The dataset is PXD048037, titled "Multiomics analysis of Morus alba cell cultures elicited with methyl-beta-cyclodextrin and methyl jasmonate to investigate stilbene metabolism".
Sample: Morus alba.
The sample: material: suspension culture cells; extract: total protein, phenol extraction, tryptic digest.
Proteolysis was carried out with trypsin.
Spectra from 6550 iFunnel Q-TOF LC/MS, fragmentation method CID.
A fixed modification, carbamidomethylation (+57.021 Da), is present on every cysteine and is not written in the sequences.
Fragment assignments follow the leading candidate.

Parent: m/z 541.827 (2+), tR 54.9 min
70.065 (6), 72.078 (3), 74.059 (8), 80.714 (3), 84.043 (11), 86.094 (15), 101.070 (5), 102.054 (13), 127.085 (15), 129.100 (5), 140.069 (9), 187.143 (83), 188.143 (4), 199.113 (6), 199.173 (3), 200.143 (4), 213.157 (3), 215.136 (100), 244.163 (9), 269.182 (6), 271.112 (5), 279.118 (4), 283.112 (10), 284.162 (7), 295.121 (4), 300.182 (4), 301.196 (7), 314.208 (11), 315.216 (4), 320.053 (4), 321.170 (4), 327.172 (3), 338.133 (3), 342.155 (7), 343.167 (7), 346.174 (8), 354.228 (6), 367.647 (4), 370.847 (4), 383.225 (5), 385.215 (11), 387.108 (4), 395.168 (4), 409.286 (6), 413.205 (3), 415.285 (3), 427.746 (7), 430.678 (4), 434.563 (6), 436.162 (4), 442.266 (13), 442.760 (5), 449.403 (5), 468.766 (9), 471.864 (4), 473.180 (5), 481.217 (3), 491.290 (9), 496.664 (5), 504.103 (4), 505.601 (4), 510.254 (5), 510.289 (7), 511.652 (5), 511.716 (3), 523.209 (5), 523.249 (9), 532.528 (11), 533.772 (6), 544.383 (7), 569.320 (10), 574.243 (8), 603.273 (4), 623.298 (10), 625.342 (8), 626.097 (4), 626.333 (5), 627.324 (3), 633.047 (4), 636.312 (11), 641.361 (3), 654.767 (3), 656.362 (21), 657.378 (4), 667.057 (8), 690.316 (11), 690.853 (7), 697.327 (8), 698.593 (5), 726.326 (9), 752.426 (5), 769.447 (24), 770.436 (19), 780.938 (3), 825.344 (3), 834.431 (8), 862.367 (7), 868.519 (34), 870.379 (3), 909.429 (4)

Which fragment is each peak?
215.136 -> b2 | 187.143 -> a2 | 868.519 -> y8 | 769.447 -> y7 | 656.362 -> y6 | 86.094 -> Imm-L/I | 102.054 -> Imm-E | 84.043 -> Imm-E-18 | 314.208 -> b3 | 569.320 -> y5 | 244.163 -> y2 | 74.059 -> a1 | 70.065 -> Imm-P | 409.286 -> b4-18 | 752.426 -> y7-17 | 413.205 -> int. SPEV | 72.078 -> Imm-V

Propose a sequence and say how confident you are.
{"TIVLSPEVPK": "very high"}

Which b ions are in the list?
b2 and b3.